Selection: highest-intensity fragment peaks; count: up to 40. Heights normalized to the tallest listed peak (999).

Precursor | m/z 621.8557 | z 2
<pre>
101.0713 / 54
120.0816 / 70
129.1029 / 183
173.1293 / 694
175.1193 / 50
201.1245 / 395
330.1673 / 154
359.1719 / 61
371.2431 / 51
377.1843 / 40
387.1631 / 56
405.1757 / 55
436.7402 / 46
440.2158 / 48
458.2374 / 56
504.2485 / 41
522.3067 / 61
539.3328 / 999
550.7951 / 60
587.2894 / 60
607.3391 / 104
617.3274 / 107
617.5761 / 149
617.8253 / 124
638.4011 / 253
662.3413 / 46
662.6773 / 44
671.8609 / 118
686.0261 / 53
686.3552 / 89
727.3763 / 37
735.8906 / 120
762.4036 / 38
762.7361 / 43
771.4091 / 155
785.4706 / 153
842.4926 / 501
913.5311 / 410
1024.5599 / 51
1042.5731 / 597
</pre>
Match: TVEAGFVPAPVR
Match probability: 90%
Other contenders: nothing close
Mods: none
Elemental formula: C57H91N15O16
Explained intensity: 73%
Backbone bonds with an ion: 8 of 11
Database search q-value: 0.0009
Cleavage: one end was not made by the enzyme
Fragment annotation:
<pre>
101.0713 / 54 = ?
120.0816 / 70 = imm. F
129.1029 / 183 = ?
173.1293 / 694 = a2
175.1193 / 50 = y1
201.1245 / 395 = b2
330.1673 / 154 = b3
359.1719 / 61 = ?
371.2431 / 51 = y3
377.1843 / 40 = ?
387.1631 / 56 = ?
405.1757 / 55 = internal EAGF
436.7402 / 46 = ?
440.2158 / 48 = b5-H2O
458.2374 / 56 = ?
504.2485 / 41 = ?
522.3067 / 61 = y5-NH3
539.3328 / 999 = y5
550.7951 / 60 = ?
587.2894 / 60 = b6-H2O
607.3391 / 104 = ?
617.3274 / 107 = ?
617.5761 / 149 = ?
617.8253 / 124 = ?
638.4011 / 253 = y6
662.3413 / 46 = ?
662.6773 / 44 = ?
671.8609 / 118 = ?
686.0261 / 53 = ?
686.3552 / 89 = b7-H2O
727.3763 / 37 = ?
735.8906 / 120 = ?
762.4036 / 38 = ?
762.7361 / 43 = ?
771.4091 / 155 = ?
785.4706 / 153 = y7
842.4926 / 501 = y8
913.5311 / 410 = y9
1024.5599 / 51 = y10-H2O
1042.5731 / 597 = y10
</pre>

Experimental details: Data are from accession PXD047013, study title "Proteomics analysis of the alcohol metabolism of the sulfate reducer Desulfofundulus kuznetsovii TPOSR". The biological material was derived from Desulfofundulus sp. TPOSR. Sample details: strain: TPOSR (DSM 110707); genome: GCF_011393055.1; material: cells; treatment: methanol (20 mM) as electron donor; time: mid-exponential phase. The peptides come from proteins digested with trypsin. Mass spectrometer: Orbitrap Exploris 480. Fragmentation method: HCD.